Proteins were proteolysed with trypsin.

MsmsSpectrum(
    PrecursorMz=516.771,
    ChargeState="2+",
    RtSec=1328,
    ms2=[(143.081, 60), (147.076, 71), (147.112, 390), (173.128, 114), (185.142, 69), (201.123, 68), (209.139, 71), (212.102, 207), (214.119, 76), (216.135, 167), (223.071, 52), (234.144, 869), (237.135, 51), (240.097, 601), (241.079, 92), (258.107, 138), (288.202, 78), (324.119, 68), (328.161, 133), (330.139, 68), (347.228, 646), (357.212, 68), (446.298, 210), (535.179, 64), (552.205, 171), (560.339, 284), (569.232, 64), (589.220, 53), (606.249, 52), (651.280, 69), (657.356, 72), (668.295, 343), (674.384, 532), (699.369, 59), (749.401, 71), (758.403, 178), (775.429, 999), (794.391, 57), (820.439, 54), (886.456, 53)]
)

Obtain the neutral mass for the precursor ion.
1031.527 Da [(m/z − 1.00728) × 2].

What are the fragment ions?
147.112 y1
173.128 LS-28 internal
201.123 LS internal
214.119 NV internal
216.135 y2-18
234.144 y2
240.097 b2-18
241.079 b2-17
258.107 b2
328.161 NNV internal
330.139 TNN internal
347.228 y3
446.298 y4
560.339 y5
569.232 b5-18
657.356 y6-17
668.295 b6-18
674.384 y6
758.403 y7-17
775.429 y7
886.456 y8-17

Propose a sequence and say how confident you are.
1. EQTNNVLSK (99%)

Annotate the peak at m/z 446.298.
At m/z 446.298 the ion is y4, which denotes the last 4 residues (VLSK), charge 1+.

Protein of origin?
Ribosome biogenesis regulatory protein homolog (At2g37990, Q9SH88), residues 261 to 269; number of other genes with the same peptide: 3.